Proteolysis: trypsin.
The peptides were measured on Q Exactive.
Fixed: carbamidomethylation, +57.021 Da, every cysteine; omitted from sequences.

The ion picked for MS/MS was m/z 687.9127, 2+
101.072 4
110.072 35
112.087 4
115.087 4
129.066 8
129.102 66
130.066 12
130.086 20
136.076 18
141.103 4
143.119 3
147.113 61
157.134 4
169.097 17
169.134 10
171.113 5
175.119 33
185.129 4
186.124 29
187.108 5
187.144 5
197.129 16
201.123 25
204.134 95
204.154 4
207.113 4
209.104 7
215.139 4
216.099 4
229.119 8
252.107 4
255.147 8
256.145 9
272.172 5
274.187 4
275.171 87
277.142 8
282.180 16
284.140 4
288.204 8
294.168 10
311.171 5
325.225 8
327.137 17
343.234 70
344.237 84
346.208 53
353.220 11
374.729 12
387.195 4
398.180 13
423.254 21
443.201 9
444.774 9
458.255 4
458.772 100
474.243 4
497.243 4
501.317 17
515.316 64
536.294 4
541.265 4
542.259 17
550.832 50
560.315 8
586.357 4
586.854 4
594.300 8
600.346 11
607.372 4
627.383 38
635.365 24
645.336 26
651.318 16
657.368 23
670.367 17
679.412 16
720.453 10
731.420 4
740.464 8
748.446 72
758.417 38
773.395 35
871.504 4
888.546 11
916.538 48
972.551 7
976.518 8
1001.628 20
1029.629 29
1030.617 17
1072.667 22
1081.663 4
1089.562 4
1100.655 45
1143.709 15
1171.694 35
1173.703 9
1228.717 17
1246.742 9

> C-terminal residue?
Lysine, written K.

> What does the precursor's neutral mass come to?
1373.811 Da, from (m/z − 1.00728) × 2.

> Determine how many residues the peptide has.
A total of 13 residues.

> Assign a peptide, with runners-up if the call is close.
HRELVLPALAAGK
Chance of being right: 99%
Alternative assignments: none close

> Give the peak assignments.
* 101.072 = AG-CO internal
* 110.072 = H immonium
* 112.087 = R-NH3 immonium
* 129.066 = AG internal
* 129.102 = y1-H2O+
* 130.086 = y1-NH3+
* 141.103 = PA-CO internal
* 147.113 = y1+
* 157.134 = AL-CO internal
* 169.097 = PA internal
* 185.129 = AL internal
* 186.124 = y2-H2O+
* 187.108 = y2-NH3+
* 204.134 = y2+
* 275.171 = y3+
* 277.142 = b2-NH3+
* 282.180 = LPA internal
* 294.168 = b2+
* 346.208 = y4+
* 353.220 = PALA internal
* 374.729 = b6++
* 423.254 = b7++
* 458.772 = b8++
* 515.316 = b9++
* 536.294 = b4+
* 550.832 = b10++
* 586.357 = b11++
* 586.854 = b11++ isotope
* 607.372 = a5+
* 627.383 = y7+
* 635.365 = b5+
* 720.453 = a6+
* 731.420 = b6-NH3+
* 740.464 = y8+
* 748.446 = b6+
* 888.546 = a8+
* 916.538 = b8+
* 1001.628 = a9+
* 1029.629 = b9+
* 1072.667 = a10+
* 1081.663 = y11+
* 1100.655 = b10+
* 1171.694 = b11+
* 1228.717 = b12+